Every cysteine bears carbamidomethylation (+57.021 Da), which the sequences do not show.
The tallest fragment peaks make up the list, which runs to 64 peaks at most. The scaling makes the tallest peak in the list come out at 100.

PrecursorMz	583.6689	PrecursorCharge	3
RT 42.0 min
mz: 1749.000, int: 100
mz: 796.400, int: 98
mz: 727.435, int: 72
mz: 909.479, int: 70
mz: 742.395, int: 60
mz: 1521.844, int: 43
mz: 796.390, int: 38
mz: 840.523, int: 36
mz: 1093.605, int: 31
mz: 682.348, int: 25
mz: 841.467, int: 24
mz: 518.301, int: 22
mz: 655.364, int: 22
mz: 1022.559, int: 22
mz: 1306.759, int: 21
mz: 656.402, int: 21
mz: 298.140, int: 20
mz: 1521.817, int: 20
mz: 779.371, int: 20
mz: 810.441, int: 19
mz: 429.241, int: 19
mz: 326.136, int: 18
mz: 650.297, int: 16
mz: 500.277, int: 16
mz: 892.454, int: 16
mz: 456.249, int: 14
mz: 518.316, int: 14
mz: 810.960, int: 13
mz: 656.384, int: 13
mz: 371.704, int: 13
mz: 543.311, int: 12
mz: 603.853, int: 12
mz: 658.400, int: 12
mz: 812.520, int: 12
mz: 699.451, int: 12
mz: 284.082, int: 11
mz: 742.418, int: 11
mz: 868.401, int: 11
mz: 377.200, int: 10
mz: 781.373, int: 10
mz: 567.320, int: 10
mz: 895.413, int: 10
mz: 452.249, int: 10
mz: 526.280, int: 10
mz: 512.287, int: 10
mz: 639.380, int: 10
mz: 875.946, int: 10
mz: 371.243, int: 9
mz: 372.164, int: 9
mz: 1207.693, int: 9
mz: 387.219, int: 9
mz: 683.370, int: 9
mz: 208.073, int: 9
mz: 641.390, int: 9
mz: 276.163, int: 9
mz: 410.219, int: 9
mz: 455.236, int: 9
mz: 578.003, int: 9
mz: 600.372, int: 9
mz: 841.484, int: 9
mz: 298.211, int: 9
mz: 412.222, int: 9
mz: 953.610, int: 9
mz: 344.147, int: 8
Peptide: KVSEVLALLNDYKTR
Estimated confidence: 99%
Other contenders: -
Formula: C78H133N21O24 | Calculated monoisotopic mass: 1747.9832 Da | Error: +0.9 ppm | Backbone bonds with an ion: 10 of 14 | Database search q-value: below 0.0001 | Neutral mass: 1747.985 Da
Fragment matches:
| m/z | ion |
|---|---|
| 276.16 | y2 |
| 567.32 | y4 |
| 682.35 | y5 |
| 796.39 | y6 |
| 909.48 | y7 |
| 455.24 | y7++ |
| 1022.56 | y8 |
| 1093.61 | y9 |
| 603.85 | y10++ |
| 1521.82 | y13 |
| 810.96 | y14++ |
| 543.31 | b5 |
| 656.40 | b6 |
| 727.44 | b7 |
| 840.52 | b8 |
| 953.61 | b9 |
| 779.37 | y6-NH3 |
| 892.45 | y7-NH3 |
| 526.28 | b5-NH3 |
| 639.38 | b6-NH3 |
| 812.52 | a8 |
| 578.00 | p-NH3+++ |
| 298.21 | internal-LAL |

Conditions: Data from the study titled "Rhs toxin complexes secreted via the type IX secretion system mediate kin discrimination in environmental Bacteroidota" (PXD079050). Origin (species): Chryseobacterium nematophagum. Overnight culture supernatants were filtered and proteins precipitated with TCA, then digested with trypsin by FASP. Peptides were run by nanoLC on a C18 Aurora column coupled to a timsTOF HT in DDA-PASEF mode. Conditions of this sample: material: culture supernatant (secreted proteins); genotype: wild type; time: overnight culture; extract: TCA precipitation. Cleaved with trypsin. The instrument used was timsTOF HT.